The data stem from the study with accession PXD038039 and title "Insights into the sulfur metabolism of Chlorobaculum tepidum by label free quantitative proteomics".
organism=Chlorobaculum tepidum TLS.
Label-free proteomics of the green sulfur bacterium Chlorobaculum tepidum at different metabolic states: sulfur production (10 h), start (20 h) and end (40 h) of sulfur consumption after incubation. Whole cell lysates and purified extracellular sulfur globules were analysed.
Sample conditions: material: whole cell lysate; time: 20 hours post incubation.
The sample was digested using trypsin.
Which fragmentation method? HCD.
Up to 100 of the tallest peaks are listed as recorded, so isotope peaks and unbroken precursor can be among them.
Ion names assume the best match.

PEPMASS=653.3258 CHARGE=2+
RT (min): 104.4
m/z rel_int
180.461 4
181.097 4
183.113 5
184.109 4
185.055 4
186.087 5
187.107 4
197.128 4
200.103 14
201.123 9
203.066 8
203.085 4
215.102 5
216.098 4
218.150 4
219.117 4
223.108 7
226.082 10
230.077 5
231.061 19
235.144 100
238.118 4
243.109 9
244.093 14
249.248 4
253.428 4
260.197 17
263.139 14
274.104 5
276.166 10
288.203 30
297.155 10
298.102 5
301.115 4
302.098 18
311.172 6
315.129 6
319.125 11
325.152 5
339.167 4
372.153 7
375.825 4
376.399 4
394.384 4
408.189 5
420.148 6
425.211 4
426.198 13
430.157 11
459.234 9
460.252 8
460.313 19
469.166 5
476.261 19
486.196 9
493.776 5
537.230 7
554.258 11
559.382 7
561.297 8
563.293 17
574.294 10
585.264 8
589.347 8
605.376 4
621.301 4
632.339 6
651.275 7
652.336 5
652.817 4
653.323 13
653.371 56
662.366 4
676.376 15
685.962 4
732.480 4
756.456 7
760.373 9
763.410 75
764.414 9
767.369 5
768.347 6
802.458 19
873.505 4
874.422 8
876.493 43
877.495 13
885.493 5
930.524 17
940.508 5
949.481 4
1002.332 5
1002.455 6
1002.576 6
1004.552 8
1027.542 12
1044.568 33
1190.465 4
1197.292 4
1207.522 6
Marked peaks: 203.066 [a2], 231.061 [b2], 274.104 [a3], 302.098 [b3], 315.129 [internal DAQ], 430.157 [b4], 459.234 [y4-NH3], 476.261 [y4], 493.776 [y9-H2O 2+], 563.293 [y5], 653.323 [parent 2+], 676.376 [y6], 763.410 [y7], 764.414 [y7 isotope], 876.493 [y8], 877.495 [y8 isotope], 1004.552 [y9]
Call: N(+0.98)DAQISLSPGFR - 95%
Modifications: deamidation on N1 | Molecular formula: C56H88N16O20 | Calculated monoisotopic mass: 1304.6361 Da | Precursor mass error: +0.7 ppm | Matched intensity: 28% | From protein: Sulfur oxidation protein SoxB (soxB, Q8KDM5) | Organism: Chlorobaculum tepidum | Precursor neutral mass: 1304.637 Da | Order taken from the database: N1-D2, P9-R12